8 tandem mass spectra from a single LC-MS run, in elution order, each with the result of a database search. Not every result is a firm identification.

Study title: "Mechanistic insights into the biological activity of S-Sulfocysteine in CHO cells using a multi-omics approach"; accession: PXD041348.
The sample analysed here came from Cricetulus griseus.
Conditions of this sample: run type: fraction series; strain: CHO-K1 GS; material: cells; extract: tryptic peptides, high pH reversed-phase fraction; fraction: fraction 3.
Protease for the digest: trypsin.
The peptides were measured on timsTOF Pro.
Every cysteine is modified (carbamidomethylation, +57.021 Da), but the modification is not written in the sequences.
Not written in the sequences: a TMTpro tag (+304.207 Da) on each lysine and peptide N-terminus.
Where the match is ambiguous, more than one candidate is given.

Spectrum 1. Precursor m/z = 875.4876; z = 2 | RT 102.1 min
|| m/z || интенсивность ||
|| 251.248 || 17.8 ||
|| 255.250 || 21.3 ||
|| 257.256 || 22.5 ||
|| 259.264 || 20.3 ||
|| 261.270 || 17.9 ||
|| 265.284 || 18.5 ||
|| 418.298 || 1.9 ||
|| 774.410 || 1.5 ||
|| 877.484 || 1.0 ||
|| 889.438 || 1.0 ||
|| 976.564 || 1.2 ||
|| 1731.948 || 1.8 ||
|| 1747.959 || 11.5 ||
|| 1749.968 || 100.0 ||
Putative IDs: {"LTGTAIDCYK": "90%"}
Source protein: Pre-mRNA-splicing factor 38A (Prpf38a, G3GW00) | Neutral mass: 1748.961 Da
Fragment assignments: 774.410 y3 | 889.438 y4 | 418.298 b1 | 976.564 b7 | 1749.968 precursor

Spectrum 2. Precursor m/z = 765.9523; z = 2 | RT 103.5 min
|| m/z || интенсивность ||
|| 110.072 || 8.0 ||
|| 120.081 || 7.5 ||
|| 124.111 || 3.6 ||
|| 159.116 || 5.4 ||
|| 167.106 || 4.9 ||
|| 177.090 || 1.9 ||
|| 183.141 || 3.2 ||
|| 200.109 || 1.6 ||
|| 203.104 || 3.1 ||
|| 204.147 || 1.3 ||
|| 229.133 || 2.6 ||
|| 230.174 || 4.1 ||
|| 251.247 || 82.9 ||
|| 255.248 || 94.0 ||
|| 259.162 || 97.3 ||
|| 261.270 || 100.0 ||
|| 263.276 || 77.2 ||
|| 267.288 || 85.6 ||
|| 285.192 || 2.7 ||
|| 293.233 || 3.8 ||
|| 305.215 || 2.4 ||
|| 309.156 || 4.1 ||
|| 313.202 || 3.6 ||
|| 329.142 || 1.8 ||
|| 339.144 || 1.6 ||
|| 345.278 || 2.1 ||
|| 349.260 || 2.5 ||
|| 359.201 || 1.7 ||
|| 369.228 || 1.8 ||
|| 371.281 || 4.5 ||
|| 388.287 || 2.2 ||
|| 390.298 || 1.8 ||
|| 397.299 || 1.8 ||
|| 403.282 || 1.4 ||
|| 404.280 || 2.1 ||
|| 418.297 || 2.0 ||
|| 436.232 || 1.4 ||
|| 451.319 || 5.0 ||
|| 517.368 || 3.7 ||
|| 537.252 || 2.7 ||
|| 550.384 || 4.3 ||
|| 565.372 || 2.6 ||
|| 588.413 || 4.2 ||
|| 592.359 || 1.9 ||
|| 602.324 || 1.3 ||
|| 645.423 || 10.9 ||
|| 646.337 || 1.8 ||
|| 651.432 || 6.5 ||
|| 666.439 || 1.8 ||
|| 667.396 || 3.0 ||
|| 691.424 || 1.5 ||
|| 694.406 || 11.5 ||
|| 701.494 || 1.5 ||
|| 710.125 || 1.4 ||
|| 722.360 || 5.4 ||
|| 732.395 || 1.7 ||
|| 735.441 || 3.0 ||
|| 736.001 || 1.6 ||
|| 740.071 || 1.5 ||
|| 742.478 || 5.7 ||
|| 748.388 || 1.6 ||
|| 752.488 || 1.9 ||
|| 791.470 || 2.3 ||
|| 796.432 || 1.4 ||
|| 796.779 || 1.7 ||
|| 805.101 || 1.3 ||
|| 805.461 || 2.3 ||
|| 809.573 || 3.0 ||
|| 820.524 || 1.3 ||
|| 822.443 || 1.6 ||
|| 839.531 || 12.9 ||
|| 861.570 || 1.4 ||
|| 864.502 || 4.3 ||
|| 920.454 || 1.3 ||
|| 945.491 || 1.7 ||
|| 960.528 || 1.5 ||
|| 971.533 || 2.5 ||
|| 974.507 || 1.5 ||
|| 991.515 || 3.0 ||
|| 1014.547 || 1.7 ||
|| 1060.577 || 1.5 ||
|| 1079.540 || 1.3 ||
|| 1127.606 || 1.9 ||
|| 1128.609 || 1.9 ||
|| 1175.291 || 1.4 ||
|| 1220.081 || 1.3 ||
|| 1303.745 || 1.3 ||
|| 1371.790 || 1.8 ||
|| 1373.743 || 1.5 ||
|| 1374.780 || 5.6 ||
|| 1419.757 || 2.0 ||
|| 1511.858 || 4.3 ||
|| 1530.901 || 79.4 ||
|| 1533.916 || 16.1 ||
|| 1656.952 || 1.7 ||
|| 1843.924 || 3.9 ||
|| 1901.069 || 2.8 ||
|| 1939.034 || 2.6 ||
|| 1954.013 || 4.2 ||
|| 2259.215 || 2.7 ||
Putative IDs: {"VIAFESEK": "90%"}
Neutral mass: 1529.890 Da
Fragment assignments: 451.319 y1 | 667.396 y3 | 796.432 y4 | 1014.547 y6 | 1127.606 y7 | 404.280 b1 | 517.368 b2 | 588.413 b3 | 864.502 b5 | 1530.901 precursor | 120.081 imm F | 305.215 intact tag | 1128.609 y7 iso1

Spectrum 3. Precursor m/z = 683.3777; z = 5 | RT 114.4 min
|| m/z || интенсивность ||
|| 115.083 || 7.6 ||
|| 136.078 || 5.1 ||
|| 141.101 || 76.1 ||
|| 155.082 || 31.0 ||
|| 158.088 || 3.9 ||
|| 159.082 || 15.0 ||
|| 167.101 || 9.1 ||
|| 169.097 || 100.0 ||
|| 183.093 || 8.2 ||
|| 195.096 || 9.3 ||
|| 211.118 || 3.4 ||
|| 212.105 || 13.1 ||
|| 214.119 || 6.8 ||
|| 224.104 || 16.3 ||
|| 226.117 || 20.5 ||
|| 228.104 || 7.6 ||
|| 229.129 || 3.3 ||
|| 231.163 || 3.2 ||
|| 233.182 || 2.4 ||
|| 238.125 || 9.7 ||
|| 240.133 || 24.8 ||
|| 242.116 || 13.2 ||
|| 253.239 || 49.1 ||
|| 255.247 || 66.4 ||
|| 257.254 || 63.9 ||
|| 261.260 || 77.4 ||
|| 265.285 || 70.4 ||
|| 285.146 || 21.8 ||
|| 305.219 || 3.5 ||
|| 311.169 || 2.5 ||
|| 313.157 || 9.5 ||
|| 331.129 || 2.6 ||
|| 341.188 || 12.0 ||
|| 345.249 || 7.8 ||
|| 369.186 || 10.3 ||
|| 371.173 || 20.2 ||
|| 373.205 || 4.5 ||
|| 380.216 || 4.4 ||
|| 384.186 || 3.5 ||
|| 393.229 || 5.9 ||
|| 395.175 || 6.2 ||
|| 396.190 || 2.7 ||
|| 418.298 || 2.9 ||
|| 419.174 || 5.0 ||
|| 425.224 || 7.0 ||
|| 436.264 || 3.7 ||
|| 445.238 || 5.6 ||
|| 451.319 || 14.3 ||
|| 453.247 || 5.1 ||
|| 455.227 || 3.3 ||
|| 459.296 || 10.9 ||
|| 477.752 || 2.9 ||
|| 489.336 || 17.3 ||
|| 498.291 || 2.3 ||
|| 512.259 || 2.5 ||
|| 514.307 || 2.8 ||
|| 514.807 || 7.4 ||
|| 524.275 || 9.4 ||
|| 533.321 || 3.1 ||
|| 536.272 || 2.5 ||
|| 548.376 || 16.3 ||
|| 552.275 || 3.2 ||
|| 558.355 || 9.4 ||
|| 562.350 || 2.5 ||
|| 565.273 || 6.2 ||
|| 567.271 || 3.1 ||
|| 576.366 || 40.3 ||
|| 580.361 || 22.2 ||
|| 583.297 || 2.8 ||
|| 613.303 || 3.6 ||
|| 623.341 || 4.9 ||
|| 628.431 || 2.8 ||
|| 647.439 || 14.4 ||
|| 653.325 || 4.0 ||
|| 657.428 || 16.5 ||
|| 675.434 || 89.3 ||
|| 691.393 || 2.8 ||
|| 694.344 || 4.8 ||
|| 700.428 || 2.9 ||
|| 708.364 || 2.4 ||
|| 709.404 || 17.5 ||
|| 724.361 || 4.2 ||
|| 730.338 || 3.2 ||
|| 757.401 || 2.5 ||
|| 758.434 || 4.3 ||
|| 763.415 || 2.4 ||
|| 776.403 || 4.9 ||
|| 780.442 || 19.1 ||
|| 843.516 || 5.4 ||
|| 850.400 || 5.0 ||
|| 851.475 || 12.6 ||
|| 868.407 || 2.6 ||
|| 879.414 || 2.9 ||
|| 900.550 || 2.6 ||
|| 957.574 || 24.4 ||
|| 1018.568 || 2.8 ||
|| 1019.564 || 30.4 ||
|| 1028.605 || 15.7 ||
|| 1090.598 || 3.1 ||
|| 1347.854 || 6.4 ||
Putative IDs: {"LASVPAGGAVAVSAAPGSAAPAASSAPAAAEEK": "90%"}
Source protein: Large ribosomal subunit protein P2 (Rplp2, G3I3H2) | Neutral mass: 3411.852 Da
Fragment assignments: 451.319 y1 | 580.361 y2 | 709.404 y3 | 780.442 y4 | 851.475 y5 | 1019.564 y7 | 1090.598 y8 | 418.298 b1 | 489.336 b2 | 576.366 b3 | 675.434 b4 | 843.516 b6 | 900.550 b7 | 957.574 b8 | 1028.605 b9 | 562.350 y2-H2O | 691.393 y3-H2O | 763.415 y4-NH3 | 453.247 y6-NH3++ | 558.355 b3-H2O | 657.428 b4-H2O | 548.376 a3 | 647.439 a4 | 214.119 int. AAA | 226.117 int. PAG | 240.133 int. AAP | 311.169 int. AAPA | 384.186 int. PGSAA

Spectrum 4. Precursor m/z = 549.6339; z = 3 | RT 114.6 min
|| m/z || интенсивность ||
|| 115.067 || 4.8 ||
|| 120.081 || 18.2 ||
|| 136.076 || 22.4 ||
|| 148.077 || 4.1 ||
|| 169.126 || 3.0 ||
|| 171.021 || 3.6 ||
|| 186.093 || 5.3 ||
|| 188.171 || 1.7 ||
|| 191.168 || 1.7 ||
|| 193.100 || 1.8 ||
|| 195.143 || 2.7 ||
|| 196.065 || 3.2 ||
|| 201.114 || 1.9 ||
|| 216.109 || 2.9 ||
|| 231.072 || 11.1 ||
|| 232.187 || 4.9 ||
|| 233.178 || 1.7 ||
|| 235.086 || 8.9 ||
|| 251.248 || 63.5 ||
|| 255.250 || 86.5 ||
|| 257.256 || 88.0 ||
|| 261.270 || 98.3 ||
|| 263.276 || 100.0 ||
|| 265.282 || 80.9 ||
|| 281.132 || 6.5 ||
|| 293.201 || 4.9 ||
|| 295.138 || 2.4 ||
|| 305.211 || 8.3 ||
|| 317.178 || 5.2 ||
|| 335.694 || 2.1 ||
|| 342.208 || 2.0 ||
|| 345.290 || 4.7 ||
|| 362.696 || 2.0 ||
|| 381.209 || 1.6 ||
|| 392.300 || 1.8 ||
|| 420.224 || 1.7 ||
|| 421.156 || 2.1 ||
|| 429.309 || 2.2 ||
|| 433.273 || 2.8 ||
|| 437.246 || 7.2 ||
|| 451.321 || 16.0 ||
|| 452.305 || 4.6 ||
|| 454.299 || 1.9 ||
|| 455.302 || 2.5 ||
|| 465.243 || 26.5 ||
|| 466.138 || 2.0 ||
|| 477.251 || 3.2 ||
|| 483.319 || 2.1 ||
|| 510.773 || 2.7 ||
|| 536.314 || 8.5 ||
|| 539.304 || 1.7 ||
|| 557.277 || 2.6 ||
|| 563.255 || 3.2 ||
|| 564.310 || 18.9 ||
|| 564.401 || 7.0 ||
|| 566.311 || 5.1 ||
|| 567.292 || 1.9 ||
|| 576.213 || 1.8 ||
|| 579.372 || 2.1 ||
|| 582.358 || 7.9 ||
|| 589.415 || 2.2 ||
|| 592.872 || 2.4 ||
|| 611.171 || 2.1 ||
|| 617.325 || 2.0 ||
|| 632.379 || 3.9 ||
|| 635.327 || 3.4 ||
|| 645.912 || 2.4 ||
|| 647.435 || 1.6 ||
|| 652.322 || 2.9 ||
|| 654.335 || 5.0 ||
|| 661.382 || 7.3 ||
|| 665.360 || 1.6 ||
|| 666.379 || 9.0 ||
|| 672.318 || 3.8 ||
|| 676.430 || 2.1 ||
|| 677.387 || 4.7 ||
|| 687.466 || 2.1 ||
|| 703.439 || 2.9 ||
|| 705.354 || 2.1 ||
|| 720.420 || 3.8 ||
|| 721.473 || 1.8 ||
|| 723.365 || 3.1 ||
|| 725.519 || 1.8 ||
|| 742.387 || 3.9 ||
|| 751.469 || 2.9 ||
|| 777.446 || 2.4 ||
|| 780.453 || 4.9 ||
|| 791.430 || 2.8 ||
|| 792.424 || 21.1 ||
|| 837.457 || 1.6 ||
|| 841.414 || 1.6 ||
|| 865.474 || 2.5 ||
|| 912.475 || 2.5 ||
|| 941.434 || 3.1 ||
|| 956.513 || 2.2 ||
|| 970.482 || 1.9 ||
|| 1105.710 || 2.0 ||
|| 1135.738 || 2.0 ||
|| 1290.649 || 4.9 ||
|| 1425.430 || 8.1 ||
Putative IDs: {"CVIDICMK": "90%"}
Source protein: Eukaryotic translation initiation factor 3 subunit D (Eif3d, A0A061IEG5) | Neutral mass: 1645.880 Da
Fragment assignments: 451.321 y1 | 582.358 y2 | 742.387 y3 | 465.243 b1 | 564.310 b2 | 677.387 b3 | 792.424 b4 | 837.457 y4-H2O | 437.246 a1 | 536.314 a2 | 305.211 intact tag

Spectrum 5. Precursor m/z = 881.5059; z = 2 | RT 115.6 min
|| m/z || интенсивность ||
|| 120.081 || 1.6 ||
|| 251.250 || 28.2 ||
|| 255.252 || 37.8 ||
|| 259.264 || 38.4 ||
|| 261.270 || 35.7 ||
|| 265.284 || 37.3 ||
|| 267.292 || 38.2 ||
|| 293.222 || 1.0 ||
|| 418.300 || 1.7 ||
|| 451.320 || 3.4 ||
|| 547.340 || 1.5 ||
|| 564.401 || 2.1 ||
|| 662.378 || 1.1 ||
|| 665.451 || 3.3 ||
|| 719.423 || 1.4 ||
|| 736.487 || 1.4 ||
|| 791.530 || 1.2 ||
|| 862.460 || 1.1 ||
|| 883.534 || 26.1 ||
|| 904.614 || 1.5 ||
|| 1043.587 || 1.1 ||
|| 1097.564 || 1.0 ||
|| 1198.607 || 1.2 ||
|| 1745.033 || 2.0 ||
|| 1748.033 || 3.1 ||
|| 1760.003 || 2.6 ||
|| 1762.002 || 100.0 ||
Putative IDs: {"IETACFATIK": "90%"}
Neutral mass: 1760.997 Da
Fragment assignments: 451.320 y1 | 564.401 y2 | 665.451 y3 | 736.487 y4 | 1043.587 y6 | 418.300 b1 | 547.340 b2 | 719.423 b4 | 1097.564 b7 | 1198.607 b8 | 1762.002 precursor | 120.081 imm F

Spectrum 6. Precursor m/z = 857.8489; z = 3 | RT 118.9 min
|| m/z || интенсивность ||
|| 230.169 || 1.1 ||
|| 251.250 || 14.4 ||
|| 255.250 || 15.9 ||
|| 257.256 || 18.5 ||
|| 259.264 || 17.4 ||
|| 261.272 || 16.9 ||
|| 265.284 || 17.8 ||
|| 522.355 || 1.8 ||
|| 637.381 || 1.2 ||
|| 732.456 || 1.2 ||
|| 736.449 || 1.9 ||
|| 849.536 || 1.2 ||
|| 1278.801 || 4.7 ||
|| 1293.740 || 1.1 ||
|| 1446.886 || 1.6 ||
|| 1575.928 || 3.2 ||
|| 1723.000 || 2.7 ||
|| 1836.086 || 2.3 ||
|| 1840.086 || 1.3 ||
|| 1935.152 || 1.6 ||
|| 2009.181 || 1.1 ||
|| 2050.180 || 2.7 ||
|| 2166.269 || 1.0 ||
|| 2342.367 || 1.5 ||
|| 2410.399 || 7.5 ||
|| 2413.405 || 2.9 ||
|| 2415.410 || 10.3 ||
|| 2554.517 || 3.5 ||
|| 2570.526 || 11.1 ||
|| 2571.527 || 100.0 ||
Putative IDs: {"TGVAVNKPAEFIVDAK": "90%"}
Neutral mass: 2570.525 Da
Fragment assignments: 522.355 y2 | 637.381 y3 | 736.449 y4 | 849.536 y5 | 1293.740 y9 | 1840.086 y11 | 2166.269 y15 | 732.456 b5 | 1278.801 b7 | 1446.886 b9 | 1575.928 b10 | 1723.000 b11 | 1836.086 b12 | 1935.152 b13 | 2050.180 b14 | 2571.527 precursor

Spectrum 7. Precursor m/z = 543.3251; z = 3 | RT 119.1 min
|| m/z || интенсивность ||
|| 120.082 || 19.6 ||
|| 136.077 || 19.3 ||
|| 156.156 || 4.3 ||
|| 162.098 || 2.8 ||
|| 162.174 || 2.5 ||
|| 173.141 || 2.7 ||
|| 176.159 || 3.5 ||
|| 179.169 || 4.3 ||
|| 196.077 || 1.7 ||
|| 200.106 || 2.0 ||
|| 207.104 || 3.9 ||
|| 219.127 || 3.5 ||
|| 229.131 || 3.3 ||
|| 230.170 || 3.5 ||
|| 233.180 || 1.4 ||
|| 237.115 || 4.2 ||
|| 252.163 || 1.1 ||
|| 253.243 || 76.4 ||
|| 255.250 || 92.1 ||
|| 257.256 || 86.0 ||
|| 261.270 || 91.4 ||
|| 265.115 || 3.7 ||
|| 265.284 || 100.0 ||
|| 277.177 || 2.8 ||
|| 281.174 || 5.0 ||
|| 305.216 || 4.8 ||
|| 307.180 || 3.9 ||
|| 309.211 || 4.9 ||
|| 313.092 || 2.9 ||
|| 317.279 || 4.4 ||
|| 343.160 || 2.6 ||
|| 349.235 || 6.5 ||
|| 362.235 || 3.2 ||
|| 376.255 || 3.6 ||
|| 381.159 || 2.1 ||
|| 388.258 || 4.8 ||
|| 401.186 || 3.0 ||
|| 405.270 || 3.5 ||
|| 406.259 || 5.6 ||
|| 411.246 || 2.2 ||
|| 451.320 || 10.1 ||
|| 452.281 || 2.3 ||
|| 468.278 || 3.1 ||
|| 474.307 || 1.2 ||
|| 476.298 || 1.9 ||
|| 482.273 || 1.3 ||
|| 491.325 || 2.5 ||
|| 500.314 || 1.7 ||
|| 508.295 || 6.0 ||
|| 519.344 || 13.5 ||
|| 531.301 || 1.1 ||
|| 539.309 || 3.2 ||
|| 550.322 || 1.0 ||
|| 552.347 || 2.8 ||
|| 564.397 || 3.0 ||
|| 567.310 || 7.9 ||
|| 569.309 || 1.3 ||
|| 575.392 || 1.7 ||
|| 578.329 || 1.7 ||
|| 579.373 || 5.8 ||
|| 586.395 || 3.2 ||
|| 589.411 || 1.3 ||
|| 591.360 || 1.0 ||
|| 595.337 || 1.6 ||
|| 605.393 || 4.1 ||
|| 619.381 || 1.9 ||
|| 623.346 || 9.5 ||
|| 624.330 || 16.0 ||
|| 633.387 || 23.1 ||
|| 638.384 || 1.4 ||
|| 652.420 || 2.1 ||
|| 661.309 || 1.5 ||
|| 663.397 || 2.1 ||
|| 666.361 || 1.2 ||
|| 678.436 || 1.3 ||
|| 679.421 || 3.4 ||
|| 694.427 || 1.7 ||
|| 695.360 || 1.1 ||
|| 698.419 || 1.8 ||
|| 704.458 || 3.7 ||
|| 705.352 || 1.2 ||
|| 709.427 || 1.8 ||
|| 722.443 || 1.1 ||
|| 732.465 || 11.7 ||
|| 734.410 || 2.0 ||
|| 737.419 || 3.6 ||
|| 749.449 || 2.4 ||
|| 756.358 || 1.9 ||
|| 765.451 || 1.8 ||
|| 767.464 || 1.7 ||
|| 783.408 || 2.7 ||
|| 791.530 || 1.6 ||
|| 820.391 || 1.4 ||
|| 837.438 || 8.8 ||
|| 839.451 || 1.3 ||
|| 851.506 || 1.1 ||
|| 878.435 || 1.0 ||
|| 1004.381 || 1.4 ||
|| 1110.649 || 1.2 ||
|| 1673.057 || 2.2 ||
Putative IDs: {"GFNVDLVAGK": "90%"}
Source protein: Galectin (Lgals8, G3HWD9) | Neutral mass: 1626.953 Da
Fragment assignments: 451.320 y1 | 579.373 y3 | 678.436 y4 | 791.530 y5 | 362.235 b1 | 623.346 b3 | 837.438 b5 | 120.082 imm F | 305.216 intact tag

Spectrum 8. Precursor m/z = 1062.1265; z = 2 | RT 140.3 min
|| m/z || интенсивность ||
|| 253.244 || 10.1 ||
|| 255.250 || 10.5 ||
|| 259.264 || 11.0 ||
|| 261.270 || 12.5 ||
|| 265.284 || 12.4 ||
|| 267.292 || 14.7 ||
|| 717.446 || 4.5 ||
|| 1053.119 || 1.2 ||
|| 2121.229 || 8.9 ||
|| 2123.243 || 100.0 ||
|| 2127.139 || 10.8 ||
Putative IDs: {"AEIVPVTTTILDDK": "60%"}
Neutral mass: 2122.238 Da
Fragment assignments: 717.446 b4 | 1053.119 precursor-H2O++ | 2123.243 precursor